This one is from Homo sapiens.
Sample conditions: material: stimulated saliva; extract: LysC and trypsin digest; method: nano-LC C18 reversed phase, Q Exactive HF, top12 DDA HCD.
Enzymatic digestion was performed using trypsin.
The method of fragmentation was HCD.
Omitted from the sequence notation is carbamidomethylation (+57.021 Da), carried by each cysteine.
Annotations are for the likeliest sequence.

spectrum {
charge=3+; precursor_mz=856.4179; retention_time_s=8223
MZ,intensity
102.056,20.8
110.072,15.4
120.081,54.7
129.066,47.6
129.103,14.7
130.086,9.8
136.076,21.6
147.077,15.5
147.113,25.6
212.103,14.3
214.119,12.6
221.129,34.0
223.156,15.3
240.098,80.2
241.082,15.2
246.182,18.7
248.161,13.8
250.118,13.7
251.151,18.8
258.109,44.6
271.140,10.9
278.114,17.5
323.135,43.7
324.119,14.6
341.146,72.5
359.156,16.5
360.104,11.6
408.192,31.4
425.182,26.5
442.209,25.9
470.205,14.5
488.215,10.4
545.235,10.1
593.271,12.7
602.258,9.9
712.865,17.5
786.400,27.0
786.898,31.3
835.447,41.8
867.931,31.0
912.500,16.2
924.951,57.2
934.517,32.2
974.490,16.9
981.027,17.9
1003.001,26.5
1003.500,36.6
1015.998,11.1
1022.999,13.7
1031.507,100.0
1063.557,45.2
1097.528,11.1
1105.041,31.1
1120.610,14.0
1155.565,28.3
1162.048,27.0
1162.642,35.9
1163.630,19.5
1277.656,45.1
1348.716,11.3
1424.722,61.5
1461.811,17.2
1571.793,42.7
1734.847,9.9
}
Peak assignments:
y1 +K: 147.11
y2 +T: 248.16
y3 +C: 408.19
y7: 835.45
y8 +V: 934.52
y9 +E: 1063.56
y11 +DV: 1277.66
y12 +F: 1424.72
y12(2+): 712.87
y13 +F: 1571.79
y13(2+): 786.40
y14 +Y: 1734.85
y14(2+): 867.93
y15(2+) +N: 924.95
y16(2+) +V: 974.49
y17(2+) +G: 1003.00
y18(2+) +G: 1031.51
y19(2+) +F: 1105.04
y20(2+) +T: 1155.57
b2 +EQ: 258.11
b3 +T: 359.16
y1-H2O: 129.10
y1-NH3: 130.09
y18-NH3(2+): 1023.00
b2-H2O: 240.10
b2-NH3: 241.08
b3-H2O: 341.15
b4-H2O: 488.22
b5-H2O: 545.24
b6-H2O: 602.26
a1: 102.06
int(VN): 214.12
int(NY-CO): 250.12
int(GVN): 271.14
int(NY): 278.11
int(NYF): 425.18
F immonium: 120.08
Y immonium: 136.08
y13(2+) 13C: 786.90
y17(2+) 13C: 1003.50
Hits:
  EQTFGGVNYFFDVEVGRTICTK (confidence 99%)
PTMs: only the fixed ones; Explained intensity: 72%; Bond coverage: 16 of 21; Protein: Cystatin-S (CST4, P01036); Position in protein: 75-96; Organism: Homo sapiens; Observed mass: 2566.232 Da; Order not shown by the fragments: E1-Q2, D12-V13, G16-I19